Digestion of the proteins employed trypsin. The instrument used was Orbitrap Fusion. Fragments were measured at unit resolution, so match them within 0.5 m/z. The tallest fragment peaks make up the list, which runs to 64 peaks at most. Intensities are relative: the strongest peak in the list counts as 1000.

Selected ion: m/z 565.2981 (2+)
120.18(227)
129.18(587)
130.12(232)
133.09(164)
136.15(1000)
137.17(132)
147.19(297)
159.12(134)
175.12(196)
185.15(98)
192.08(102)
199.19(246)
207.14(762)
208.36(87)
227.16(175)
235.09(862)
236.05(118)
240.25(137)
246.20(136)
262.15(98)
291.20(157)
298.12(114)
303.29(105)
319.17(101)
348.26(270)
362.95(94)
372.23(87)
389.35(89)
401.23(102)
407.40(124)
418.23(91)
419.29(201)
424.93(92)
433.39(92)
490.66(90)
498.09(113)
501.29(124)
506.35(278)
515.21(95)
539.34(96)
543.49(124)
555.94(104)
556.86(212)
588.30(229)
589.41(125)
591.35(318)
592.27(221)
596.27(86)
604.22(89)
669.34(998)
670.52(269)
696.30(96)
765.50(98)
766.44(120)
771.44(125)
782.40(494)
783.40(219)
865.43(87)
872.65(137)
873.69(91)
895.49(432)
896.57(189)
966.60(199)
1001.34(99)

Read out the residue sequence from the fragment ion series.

The precursor m/z of 565.2981 at charge 2+ translates to a neutral mass of 1128.582 Da.

In the y series, reading runs from the C-terminus and begins at water plus a proton (19.018):
y1 147.19: +128.17 = K/Q
y3 291.20: +144.01 = a gap that fits G + S (order open)
y4 419.29: +128.09 = K/Q
y5 506.35: +87.06 = S
y6 669.34: +162.99 = Y
y7 782.40: +113.06 = L/I
y8 895.49: +113.09 = L/I
y9 966.60: +71.11 = A
Step from the final y ion to the whole peptide (MH+): 162.99 = Y

We read the b series from the N-terminus, starting from a proton (1.007):
b2 235.09: +234.08 = a gap that fits A + Y, or F + S, or H + P, or M(+15.99) + S (order open)
b3 348.26: +113.17 = L/I

The steps fix YALLYS(K/Q)<144.01>(K/Q), where a mass stands for residues that they leave open. L is written for L/I.

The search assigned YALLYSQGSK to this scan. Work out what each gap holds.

GS accounts for the 144.01 gap (calc. 144.053).
Its calculated mass is 1128.582 Da, and the precursor gives 1128.582.

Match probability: 99%
Annotation:
ion	m/z
y1	147.19
y3	291.20
y4	419.29
y5	506.35
y6	669.34
y7	782.40
y8	895.49
y9	966.60
b2	235.09
b3	348.26
y1-18	129.18
y4-18	401.23
a2	207.14
a4	433.39
y6 M+1	670.52
y7 M+1	783.40